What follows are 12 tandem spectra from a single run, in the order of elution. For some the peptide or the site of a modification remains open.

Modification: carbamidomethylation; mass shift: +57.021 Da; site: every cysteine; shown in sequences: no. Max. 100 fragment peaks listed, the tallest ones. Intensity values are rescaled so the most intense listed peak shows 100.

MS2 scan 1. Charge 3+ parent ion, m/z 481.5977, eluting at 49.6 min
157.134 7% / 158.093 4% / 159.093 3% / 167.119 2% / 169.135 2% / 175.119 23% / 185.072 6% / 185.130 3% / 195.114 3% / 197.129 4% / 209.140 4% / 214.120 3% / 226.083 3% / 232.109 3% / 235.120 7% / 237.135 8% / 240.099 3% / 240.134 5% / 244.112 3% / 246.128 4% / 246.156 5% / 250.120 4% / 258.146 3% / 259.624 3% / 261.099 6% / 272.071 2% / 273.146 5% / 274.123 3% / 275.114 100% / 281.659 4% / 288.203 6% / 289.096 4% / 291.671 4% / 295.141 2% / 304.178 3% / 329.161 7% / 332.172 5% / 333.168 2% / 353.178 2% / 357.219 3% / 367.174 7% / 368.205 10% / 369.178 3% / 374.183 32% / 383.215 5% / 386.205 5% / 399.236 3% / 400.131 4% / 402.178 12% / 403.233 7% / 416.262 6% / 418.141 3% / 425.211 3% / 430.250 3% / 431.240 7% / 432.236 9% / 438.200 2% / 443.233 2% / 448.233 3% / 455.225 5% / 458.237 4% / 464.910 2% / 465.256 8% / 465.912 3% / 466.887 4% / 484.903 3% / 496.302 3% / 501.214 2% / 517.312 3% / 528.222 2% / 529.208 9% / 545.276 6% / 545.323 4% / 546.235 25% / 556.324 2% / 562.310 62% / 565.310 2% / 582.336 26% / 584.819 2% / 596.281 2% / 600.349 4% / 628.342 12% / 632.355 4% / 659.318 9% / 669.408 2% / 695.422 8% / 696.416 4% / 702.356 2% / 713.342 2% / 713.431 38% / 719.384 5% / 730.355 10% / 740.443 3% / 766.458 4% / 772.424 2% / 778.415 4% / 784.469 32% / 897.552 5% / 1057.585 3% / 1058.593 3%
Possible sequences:
- KEQCLALT[Dehydrated]TQLR (likely, 80%)
- KEQCLALTT[Dehydrated]QLR (unlikely, 10%)
The doubt is over which residue is modified.
Organism: Chlamydomonas reinhardtii
Fragment ions, taking the likeliest candidate: 175.119 -> y1 | 288.203 -> y2 | 416.262 -> y3 | 517.312 -> y4 | 600.349 -> y5 | 713.431 -> y6 | 357.219 -> y6^2+ | 784.469 -> y7 | 897.552 -> y8 | 1057.585 -> y9 | 258.146 -> b2 | 386.205 -> b3 | 546.235 -> b4 | 659.318 -> b5 | 730.355 -> b6 | 158.093 -> y1-17 | 399.236 -> y3-17 | 582.336 -> y5-18 | 291.671 -> y5-18^2+ | 695.422 -> y6-18 | 766.458 -> y7-18 | 240.134 -> b2-18 | 369.178 -> b3-17 | 528.222 -> b4-18 | 529.208 -> b4-17 | 455.225 -> b8-17^2+ | 400.131 -> internal EQC-18 | 402.178 -> internal QCL | 418.141 -> internal EQC | 1058.593 -> y9 13C

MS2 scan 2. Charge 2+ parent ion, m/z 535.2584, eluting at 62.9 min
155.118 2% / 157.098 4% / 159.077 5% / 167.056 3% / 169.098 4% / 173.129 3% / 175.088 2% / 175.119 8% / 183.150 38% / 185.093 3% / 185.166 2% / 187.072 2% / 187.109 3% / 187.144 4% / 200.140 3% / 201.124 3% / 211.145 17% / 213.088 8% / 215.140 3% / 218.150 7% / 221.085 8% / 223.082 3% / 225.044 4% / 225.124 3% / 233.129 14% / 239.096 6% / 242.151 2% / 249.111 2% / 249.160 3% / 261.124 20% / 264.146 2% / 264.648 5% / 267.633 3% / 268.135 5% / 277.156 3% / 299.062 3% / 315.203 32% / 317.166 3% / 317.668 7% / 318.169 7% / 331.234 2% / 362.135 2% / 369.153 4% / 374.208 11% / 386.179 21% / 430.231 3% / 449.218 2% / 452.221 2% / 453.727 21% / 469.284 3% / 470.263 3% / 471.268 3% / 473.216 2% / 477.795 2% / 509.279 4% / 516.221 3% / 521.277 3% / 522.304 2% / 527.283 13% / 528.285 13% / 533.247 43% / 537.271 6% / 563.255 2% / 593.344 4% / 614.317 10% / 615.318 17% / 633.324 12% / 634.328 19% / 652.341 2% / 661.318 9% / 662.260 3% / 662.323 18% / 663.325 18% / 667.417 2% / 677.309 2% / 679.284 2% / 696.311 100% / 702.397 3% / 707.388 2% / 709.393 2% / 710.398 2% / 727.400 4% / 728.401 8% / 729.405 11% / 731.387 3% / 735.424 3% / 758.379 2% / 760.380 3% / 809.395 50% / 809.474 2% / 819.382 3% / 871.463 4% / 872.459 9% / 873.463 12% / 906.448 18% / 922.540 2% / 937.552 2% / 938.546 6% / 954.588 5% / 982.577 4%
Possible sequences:
- YPIYFGGN[Ammonia-loss]R (likely, 70%)
Fragment ions: 175.119 -> y1 | 386.179 -> y4 | 533.247 -> y5 | 696.311 -> y6 | 809.395 -> y7 | 906.448 -> y8 | 453.727 -> y8^2+ | 261.124 -> b2 | 374.208 -> b3 | 537.271 -> b4 | 369.153 -> y4-17 | 516.221 -> y5-17 | 679.284 -> y6-17 | 233.129 -> a2 | 509.279 -> a4 | 521.277 -> internal PIYF

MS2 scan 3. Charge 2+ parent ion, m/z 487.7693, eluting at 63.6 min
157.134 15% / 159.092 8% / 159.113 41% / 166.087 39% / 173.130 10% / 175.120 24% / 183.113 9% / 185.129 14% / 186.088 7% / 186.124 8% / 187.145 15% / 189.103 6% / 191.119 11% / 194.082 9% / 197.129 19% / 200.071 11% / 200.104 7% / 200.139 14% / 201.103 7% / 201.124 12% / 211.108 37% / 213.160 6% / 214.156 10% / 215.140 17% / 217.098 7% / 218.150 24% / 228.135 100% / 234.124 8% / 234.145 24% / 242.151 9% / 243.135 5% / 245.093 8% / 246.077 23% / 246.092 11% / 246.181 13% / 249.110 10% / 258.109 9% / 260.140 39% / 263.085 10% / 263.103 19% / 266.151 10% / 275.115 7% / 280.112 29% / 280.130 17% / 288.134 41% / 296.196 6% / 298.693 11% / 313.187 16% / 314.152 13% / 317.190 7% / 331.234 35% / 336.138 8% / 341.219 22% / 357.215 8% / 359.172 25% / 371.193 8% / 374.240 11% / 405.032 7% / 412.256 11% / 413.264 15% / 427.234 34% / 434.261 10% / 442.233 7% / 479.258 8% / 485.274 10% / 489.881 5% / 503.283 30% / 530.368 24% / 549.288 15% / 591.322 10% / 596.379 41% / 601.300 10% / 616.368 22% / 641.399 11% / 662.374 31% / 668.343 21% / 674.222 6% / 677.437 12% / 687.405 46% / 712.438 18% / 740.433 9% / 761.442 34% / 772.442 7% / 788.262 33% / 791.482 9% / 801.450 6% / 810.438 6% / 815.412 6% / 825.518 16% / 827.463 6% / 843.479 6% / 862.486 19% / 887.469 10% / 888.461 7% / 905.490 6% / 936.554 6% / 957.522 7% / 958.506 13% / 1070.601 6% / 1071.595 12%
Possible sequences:
- [Delta:H(2)C(2)]-FNALEQVK (likely, 65%)
Fragment ions: 246.181 -> y2 | 374.240 -> y3 | 503.283 -> y4 | 616.368 -> y5 | 687.405 -> y6 | 801.450 -> y7 | 288.134 -> b2 | 359.172 -> b3 | 601.300 -> b5 | 357.215 -> y3-17 | 485.274 -> y4-18 | 260.140 -> a2 | 479.258 -> prec-17^2+

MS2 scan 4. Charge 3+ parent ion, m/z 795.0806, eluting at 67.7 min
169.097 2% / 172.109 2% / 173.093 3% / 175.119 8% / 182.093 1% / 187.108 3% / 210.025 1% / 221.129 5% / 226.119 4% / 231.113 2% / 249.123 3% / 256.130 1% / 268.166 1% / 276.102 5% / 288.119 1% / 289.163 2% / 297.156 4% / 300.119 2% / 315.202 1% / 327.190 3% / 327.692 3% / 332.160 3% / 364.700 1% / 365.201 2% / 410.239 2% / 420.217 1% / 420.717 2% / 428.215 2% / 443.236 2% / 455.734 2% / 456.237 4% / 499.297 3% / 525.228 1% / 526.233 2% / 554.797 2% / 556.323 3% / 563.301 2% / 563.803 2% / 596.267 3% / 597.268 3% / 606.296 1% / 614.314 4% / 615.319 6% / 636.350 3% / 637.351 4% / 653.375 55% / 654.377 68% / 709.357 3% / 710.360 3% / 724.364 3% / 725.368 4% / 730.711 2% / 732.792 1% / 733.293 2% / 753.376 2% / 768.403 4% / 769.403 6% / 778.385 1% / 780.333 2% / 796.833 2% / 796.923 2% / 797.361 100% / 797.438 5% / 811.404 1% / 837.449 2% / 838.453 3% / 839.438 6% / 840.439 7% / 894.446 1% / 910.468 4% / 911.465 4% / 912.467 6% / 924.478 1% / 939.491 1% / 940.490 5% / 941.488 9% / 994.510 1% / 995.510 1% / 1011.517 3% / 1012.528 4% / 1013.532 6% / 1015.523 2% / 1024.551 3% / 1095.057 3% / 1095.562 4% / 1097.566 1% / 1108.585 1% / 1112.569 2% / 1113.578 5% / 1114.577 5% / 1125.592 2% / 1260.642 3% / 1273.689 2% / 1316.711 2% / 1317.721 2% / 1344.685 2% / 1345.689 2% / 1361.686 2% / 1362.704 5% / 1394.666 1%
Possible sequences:
- SVKPSDPQAITFTATADPGPLNR (confident, 99%)
Bonds covered: 14 of 22
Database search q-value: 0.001
Organism: Chlamydomonas reinhardtii
Peptide ends: one end was not made by the enzyme
Fragment ions: 175.119 -> y1 | 289.163 -> y2 | 556.323 -> y5 | 653.375 -> y6 | 327.190 -> y6^2+ | 768.403 -> y7 | 940.490 -> y9 | 1011.517 -> y10 | 1112.569 -> y11 | 187.108 -> b2 | 315.202 -> b3 | 499.297 -> b5 | 614.314 -> b6 | 839.438 -> b8 | 420.217 -> b8^2+ | 910.468 -> b9 | 455.734 -> b9^2+ | 636.350 -> y6-17 | 994.510 -> y10-17 | 1095.562 -> y11-17 | 169.097 -> b2-18 | 268.166 -> internal GPL | 288.119 -> internal TAD | 297.156 -> internal PQA | 300.119 -> internal PSD | 410.239 -> internal PQAI | 428.215 -> internal KPSD | 525.228 -> internal PSDPQ | 596.267 -> internal PSDPQA | 911.465 -> b9 13C | 995.510 -> y10-17 13C

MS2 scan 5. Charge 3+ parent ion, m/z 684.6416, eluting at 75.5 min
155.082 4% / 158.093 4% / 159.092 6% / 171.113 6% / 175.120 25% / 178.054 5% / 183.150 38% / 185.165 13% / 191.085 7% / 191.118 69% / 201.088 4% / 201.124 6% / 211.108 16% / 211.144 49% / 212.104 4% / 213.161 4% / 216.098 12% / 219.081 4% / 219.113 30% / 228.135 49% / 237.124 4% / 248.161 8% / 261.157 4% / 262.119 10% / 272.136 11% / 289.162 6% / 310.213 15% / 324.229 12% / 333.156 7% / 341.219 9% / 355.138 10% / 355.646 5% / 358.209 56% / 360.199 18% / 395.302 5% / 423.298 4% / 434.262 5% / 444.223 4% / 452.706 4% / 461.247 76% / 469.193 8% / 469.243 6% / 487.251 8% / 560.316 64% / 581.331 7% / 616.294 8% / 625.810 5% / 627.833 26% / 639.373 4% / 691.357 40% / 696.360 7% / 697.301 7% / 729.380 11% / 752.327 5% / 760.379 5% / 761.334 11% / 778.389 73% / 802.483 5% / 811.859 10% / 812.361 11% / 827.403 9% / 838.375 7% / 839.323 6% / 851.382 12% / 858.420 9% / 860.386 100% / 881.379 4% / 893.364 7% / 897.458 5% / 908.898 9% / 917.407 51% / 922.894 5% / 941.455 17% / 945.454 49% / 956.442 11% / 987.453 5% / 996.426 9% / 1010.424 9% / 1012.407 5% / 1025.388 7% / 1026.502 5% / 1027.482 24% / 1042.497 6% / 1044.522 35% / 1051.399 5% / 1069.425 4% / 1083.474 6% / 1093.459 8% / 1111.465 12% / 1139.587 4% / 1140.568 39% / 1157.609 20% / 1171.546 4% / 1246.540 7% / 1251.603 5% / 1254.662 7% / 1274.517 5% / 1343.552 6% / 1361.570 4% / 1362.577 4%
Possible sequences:
- AFNPTQAEETYSMVTANR, carrying a sodium ion in place of a proton (+21.982 Da) at an undetermined site (probable, 90%)
Organism: Chlamydomonas reinhardtii
Fragment ions: 175.120 -> y1 | 289.162 -> y2 | 360.199 -> y3 | 461.247 -> y4 | 560.316 -> y5 | 691.357 -> y6 | 778.389 -> y7 | 941.455 -> y8 | 1042.497 -> y9 | 1171.546 -> y10 | 697.301 -> y12^2+ | 761.334 -> y13^2+ | 811.859 -> y14^2+ | 860.386 -> y15^2+ | 917.407 -> y16^2+ | 219.113 -> b2 | 333.156 -> b3 | 881.379 -> b8 | 1010.424 -> b9 | 1111.465 -> b10 | 1361.570 -> b12 | 158.093 -> y1-17 | 272.136 -> y2-17 | 444.223 -> y4-17 | 760.379 -> y7-18 | 752.327 -> y13-18^2+ | 851.382 -> y15-18^2+ | 908.898 -> y16-17^2+ | 1093.459 -> b10-18 | 1343.552 -> b12-18 | 191.118 -> a2 | 1083.474 -> a10 | 191.085 -> internal SM-28 | 201.124 -> internal VT | 212.104 -> internal NP | 219.081 -> internal SM | 262.119 -> internal FN | 812.361 -> y14^2+ 13C | 1362.577 -> b12 13C

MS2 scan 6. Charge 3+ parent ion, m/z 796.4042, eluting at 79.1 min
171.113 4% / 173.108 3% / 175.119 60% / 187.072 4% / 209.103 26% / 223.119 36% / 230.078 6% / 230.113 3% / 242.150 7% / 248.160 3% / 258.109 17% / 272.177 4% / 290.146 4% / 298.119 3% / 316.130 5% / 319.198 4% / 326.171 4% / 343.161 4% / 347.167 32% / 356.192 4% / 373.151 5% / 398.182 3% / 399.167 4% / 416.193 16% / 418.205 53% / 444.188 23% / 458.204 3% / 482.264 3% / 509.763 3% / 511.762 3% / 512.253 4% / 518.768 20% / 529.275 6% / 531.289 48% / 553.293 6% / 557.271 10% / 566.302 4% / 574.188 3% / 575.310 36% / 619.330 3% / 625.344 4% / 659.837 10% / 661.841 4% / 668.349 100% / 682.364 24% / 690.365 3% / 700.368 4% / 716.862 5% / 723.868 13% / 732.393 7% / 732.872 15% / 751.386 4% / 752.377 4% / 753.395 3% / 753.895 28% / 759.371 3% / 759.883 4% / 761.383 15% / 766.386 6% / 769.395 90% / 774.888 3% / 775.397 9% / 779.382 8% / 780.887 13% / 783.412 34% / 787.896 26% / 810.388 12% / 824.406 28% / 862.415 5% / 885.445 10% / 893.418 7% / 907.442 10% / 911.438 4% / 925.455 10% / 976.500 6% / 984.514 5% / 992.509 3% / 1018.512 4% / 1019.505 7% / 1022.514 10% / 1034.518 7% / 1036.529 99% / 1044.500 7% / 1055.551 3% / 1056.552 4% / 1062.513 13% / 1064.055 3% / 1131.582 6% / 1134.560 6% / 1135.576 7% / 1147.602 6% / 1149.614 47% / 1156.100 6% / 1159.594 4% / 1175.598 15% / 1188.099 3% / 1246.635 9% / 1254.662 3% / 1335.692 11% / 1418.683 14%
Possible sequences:
- IQNLDDHLANPTAVNAFAYATK (likely, 70%)
Fragment ions: 248.160 -> y2 | 319.198 -> y3 | 482.264 -> y4 | 553.293 -> y5 | 700.368 -> y6 | 885.445 -> y8 | 984.514 -> y9 | 1055.551 -> y10 | 242.150 -> b2 | 356.192 -> b3 | 1134.560 -> b10 | 753.395 -> y7-18 | 1056.552 -> y10 13C

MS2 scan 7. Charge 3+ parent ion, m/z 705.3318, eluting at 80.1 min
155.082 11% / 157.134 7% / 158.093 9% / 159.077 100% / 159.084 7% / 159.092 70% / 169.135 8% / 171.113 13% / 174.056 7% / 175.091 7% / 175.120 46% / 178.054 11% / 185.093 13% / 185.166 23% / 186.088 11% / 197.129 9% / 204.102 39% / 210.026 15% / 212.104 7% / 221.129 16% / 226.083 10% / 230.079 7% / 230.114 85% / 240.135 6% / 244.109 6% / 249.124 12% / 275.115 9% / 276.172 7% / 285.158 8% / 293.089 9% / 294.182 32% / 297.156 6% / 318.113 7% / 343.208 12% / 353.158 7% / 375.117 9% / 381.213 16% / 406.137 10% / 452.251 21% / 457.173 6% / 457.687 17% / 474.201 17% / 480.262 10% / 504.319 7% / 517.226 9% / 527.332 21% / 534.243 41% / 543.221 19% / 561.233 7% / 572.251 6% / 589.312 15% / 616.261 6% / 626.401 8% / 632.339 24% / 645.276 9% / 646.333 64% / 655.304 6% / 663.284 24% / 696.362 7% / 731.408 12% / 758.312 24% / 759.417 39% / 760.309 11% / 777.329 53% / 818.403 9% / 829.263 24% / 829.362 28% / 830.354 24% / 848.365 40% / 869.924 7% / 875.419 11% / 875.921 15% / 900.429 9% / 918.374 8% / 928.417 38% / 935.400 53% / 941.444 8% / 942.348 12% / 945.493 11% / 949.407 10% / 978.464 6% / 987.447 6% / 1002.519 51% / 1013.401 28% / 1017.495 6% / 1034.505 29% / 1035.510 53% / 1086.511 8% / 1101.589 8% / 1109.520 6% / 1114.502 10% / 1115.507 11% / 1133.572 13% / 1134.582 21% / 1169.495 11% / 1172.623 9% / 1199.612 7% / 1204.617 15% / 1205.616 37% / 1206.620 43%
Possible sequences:
- TGAM[Oxidation]NSGDGIAVGWLGHASFK with a sodium ion in place of a proton (+21.982 Da) (unlocalised) (probable, 90%)
Organism: Chlamydomonas reinhardtii
Fragment ions: 294.182 -> y2 | 381.213 -> y3 | 452.251 -> y4 | 589.312 -> y5 | 646.333 -> y6 | 759.417 -> y7 | 945.493 -> y8 | 1002.519 -> y9 | 1101.589 -> y10 | 1172.623 -> y11 | 978.464 -> y19^2+ | 159.077 -> b2 | 230.114 -> b3 | 1013.401 -> b11 | 1169.495 -> b13 | 276.172 -> y2-18 | 212.104 -> b3-18 | 949.407 -> b11-64 | 353.158 -> internal GHAS | 406.137 -> internal M[Oxidation]NSG | 159.092 -> immonium W

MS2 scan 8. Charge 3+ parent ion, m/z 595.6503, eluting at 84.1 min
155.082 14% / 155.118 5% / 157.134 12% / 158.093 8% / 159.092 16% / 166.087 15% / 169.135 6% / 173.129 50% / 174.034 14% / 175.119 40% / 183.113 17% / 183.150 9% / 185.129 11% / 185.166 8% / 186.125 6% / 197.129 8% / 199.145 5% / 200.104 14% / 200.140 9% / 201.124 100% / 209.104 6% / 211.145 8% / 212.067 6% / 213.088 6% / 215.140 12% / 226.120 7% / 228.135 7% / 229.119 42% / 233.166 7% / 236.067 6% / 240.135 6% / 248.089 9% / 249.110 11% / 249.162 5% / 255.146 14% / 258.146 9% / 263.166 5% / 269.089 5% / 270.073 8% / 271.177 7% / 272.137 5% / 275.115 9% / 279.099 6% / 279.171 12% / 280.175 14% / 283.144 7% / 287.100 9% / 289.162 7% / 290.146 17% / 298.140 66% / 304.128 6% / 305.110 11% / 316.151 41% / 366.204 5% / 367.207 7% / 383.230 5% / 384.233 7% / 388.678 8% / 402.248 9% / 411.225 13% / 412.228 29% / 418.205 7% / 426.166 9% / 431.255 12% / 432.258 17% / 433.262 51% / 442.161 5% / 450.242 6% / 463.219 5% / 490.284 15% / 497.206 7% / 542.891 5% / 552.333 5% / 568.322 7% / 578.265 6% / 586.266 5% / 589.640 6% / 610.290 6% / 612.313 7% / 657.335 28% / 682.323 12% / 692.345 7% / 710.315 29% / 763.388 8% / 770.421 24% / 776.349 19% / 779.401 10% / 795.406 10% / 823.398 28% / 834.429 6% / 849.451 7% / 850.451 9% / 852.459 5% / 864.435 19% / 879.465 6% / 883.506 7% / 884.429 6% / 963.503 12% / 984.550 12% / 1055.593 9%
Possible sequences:
- AGAVGTCLATLLE[Dehydrated]KQDR (unlikely, 35%)
Fragment ions: 175.119 -> y1 | 290.146 -> y2 | 418.205 -> y3 | 657.335 -> y5 | 770.421 -> y6 | 883.506 -> y7 | 984.550 -> y8 | 1055.593 -> y9 | 200.104 -> b3 | 158.093 -> y1-17 | 272.137 -> y2-18 | 884.429 -> b10-18

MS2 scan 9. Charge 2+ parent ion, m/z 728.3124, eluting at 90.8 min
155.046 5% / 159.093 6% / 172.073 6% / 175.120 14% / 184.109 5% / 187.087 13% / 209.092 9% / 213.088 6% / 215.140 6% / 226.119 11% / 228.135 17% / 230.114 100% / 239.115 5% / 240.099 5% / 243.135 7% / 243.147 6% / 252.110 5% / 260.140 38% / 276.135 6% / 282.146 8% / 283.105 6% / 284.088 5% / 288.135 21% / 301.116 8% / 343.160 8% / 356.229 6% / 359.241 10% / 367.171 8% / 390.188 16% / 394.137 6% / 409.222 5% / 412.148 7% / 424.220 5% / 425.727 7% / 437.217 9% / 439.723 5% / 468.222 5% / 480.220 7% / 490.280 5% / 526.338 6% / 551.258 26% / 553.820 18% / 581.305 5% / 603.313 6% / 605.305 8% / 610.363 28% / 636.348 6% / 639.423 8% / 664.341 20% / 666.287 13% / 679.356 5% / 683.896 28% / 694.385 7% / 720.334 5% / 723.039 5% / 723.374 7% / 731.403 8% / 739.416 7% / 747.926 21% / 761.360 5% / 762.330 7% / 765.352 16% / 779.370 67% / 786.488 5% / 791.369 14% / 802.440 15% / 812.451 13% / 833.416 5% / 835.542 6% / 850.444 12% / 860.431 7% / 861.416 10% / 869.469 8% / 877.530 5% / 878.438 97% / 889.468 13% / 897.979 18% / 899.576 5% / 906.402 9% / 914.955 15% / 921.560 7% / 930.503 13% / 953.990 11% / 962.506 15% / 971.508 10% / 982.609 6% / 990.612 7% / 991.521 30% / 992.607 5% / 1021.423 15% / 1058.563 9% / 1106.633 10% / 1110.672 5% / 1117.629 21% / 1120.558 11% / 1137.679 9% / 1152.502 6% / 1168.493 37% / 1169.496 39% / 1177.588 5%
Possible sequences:
- TWFDDADDW[Oxidation]LR (possible, 40%)
Fragment ions: 175.120 -> y1 | 490.280 -> y3 | 605.305 -> y4 | 720.334 -> y5 | 791.369 -> y6 | 906.402 -> y7 | 1021.423 -> y8 | 1168.493 -> y9 | 288.135 -> b2 | 260.140 -> a2 | 159.093 -> immonium W | 1169.496 -> y9 13C

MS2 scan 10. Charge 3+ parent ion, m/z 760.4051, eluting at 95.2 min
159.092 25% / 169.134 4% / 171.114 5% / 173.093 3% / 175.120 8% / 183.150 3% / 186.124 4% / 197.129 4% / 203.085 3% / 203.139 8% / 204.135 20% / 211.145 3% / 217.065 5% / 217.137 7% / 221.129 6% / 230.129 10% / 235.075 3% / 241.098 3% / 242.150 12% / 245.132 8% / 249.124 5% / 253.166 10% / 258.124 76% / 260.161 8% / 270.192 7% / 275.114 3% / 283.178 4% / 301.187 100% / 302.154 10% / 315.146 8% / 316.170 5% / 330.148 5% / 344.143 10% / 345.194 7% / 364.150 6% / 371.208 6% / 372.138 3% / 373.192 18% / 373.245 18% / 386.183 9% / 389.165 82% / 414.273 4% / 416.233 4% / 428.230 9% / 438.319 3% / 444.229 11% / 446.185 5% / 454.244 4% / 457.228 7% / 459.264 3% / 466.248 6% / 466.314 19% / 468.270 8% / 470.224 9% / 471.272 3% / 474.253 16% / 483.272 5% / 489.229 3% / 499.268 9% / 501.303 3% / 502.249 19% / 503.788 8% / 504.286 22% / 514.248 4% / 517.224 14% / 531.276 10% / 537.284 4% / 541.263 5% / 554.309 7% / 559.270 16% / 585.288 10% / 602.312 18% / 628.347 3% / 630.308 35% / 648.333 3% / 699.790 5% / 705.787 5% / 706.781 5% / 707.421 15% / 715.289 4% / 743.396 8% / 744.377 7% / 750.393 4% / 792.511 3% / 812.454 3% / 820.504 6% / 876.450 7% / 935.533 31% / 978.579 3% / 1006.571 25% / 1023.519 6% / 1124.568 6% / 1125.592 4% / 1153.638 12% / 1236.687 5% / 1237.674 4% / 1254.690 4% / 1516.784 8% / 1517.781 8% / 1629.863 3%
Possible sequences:
- LRPVPSGLDAFTFDLM[Oxidation]SIPGK isolated at M+2 (confident, 99%)
Bonds covered: 15 of 20
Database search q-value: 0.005
Organism: Chlamydomonas reinhardtii
Fragment ions: 204.135 -> y2 | 301.187 -> y3 | 414.273 -> y4 | 501.303 -> y5 | 648.333 -> y6 | 876.450 -> y8 | 1023.519 -> y9 | 1124.568 -> y10 | 270.192 -> b2 | 466.314 -> b4 | 707.421 -> b7 | 820.504 -> b8 | 935.533 -> b9 | 468.270 -> b9^2+ | 1006.571 -> b10 | 503.788 -> b10^2+ | 1153.638 -> b11 | 1254.690 -> b12 | 1516.784 -> b14 | 1629.863 -> b15 | 186.124 -> y2-18 | 283.178 -> y3-18 | 242.150 -> y5-18^2+ | 812.454 -> y8-64 | 253.166 -> b2-17 | 175.120 -> b3-18^2+ | 459.264 -> b9-18^2+ | 438.319 -> a4 | 792.511 -> a8 | 978.579 -> a10 | 364.150 -> internal TFD | 470.224 -> internal PSGLD | 541.263 -> internal PSGLDA | 504.286 -> b10^2+ 13C | 1517.781 -> b14 13C

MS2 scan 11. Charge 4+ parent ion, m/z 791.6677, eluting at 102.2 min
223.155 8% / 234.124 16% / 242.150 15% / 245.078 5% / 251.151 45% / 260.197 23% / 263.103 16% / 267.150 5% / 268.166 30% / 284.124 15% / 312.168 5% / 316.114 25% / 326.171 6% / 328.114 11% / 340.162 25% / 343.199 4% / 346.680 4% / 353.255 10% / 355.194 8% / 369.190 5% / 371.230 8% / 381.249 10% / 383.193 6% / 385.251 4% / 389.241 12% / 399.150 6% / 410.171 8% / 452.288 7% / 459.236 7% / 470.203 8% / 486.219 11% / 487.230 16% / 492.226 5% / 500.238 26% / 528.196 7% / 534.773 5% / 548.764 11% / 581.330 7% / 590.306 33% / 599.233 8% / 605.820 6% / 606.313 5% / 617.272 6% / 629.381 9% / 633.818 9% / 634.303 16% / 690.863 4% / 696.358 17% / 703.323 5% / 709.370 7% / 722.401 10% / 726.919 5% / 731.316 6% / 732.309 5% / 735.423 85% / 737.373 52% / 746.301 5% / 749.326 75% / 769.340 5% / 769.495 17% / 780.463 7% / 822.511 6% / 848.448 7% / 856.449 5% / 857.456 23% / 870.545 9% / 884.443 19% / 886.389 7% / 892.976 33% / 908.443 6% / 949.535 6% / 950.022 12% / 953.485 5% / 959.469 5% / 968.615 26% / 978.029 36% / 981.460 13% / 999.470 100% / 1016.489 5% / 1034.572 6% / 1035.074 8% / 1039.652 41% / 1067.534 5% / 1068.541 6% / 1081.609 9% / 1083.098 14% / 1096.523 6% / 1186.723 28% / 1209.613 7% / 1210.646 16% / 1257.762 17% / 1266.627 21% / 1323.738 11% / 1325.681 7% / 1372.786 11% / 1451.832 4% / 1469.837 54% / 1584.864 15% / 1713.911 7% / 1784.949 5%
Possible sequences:
- LHPGGQFFDPLGLAEDPDAFAE[Dehydrated]LKVKEIK (likely, 65%)
- LHPGGQFFDPLGLAEDPDAFAELKVKE[Dehydrated]IK (unlikely, 15%)
The doubt is over which residue is modified.
Fragment ions, taking the likeliest candidate: 260.197 -> y2 | 389.241 -> y3 | 968.615 -> y8 | 1039.652 -> y9 | 1186.723 -> y10 | 1257.762 -> y11 | 629.381 -> y11^2+ | 1372.786 -> y12 | 1469.837 -> y13 | 735.423 -> y13^2+ | 1584.864 -> y14 | 1713.911 -> y15 | 857.456 -> y15^2+ | 1784.949 -> y16 | 892.976 -> y16^2+ | 978.029 -> y18^2+ | 1034.572 -> y19^2+ | 1083.098 -> y20^2+ | 722.401 -> y20^3+ | 251.151 -> b2 | 590.306 -> b6 | 737.373 -> b7 | 369.190 -> b7^2+ | 884.443 -> b8 | 999.470 -> b9 | 500.238 -> b9^2+ | 1096.523 -> b10 | 548.764 -> b10^2+ | 1209.613 -> b11 | 1266.627 -> b12 | 633.818 -> b12^2+ | 371.230 -> y3-18 | 1451.832 -> y13-18 | 848.448 -> y15-18^2+ | 981.460 -> b9-18 | 223.155 -> a2 | 856.449 -> a8 | 242.150 -> internal GLA | 245.078 -> internal ED | 263.103 -> internal FD | 268.166 -> internal PLG | 284.124 -> internal PDA | 316.114 -> internal AED | 326.171 -> internal DPL | 328.114 -> internal DPD | 340.162 -> internal PGGQ | 381.249 -> internal PLGL | 383.193 -> internal DPLG | 399.150 -> internal DPDA | 410.171 -> internal FFD | 452.288 -> internal E[Dehydrated]LKV | 487.230 -> internal PGGQF | 581.330 -> internal PLGLAE | 634.303 -> internal PGGQFF | 1035.074 -> y19^2+ 13C

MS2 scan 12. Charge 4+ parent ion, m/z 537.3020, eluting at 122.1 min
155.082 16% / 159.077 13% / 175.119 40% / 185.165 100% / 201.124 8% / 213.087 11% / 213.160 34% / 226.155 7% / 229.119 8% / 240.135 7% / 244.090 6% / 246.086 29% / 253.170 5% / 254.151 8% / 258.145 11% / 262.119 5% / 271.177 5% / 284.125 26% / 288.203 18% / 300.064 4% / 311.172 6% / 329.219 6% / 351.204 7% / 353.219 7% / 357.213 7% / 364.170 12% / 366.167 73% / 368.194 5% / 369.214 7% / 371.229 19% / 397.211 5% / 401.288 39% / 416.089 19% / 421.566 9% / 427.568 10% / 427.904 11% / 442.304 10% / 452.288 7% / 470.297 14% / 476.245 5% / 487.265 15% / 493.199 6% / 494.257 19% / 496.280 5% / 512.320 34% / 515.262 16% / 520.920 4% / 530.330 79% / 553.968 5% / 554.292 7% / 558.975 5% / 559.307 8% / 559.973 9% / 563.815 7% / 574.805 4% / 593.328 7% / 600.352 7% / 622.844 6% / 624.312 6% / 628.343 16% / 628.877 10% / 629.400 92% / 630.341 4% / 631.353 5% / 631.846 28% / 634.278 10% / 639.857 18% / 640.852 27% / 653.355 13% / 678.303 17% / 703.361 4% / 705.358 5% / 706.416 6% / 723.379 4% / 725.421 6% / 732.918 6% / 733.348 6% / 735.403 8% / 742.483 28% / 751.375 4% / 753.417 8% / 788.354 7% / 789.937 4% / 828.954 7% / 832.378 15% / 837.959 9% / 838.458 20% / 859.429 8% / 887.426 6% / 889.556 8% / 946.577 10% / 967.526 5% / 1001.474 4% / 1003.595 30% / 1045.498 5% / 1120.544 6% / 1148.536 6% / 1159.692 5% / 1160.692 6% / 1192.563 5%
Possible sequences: no reliable match

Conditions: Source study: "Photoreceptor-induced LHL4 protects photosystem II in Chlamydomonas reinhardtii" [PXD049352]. Species of origin: Chlamydomonas reinhardtii. Digestion of the proteins employed trypsin. MS instrument: Orbitrap Exploris 480.